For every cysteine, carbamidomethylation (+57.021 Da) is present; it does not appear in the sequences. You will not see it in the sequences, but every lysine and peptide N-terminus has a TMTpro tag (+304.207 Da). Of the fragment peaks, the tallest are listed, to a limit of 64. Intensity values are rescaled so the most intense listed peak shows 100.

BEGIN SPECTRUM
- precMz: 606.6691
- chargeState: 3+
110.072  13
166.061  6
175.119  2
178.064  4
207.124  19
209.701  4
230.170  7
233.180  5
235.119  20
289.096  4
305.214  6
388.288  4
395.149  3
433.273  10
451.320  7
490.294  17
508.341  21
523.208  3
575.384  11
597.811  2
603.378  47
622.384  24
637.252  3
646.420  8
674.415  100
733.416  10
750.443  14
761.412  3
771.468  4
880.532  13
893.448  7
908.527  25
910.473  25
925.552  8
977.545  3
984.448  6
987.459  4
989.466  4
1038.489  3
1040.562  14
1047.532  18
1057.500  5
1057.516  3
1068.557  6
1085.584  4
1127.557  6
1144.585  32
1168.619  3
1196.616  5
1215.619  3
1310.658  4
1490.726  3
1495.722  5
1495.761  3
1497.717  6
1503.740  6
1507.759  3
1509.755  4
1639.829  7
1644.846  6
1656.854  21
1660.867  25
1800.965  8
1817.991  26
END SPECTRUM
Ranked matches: {"QGLAPHCQNGK": "near certain"}
Mods: only the fixed ones | Monoisotopic mass: 1816.9863 Da | Error: -0.5 ppm | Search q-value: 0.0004 | Measured neutral mass: 1816.985 Da | Order taken from the database: none
Fragment annotation:
m/z 451.320: y(1)
m/z 508.341: y(2)
m/z 622.384: y(3)
m/z 750.443: y(4)
m/z 910.473: y(5)
m/z 1047.532: y(6)
m/z 1144.585: y(7)
m/z 1215.619: y(8)
m/z 433.273: b(1)
m/z 490.294: b(2)
m/z 603.378: b(3)
m/z 674.415: b(4)
m/z 771.468: b(5)
m/z 908.527: b(6)
m/z 1068.557: b(7)
m/z 1196.616: b(8)
m/z 1310.658: b(9)
m/z 733.416: y(4)-NH3
m/z 893.448: y(5)-NH3
m/z 1127.557: y(7)-NH3
m/z 575.384: a(3)
m/z 646.420: a(4)
m/z 880.532: a(6)
m/z 1040.562: a(7)
m/z 1168.619: a(8)
m/z 1817.991: parent
m/z 207.124: internal PH-CO
m/z 235.119: internal PH
m/z 289.096: internal CQ
m/z 395.149: internal PHC
m/z 523.208: internal PHCQ
m/z 637.252: internal PHCQN
m/z 110.072: immonium H
m/z 305.214: intact tag

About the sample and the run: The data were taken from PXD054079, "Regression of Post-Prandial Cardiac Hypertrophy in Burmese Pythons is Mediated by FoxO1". Sample origin: Python bivittatus. Experimental condition: material: heart ventricle tissue; mixed: pooled feeding timepoints (TMT multiplex). Proteolytic enzyme: trypsin. The data come from Q Exactive HF-X. Multiply charged fragments may be listed at their singly charged m/z, since the data were charge-deconvoluted.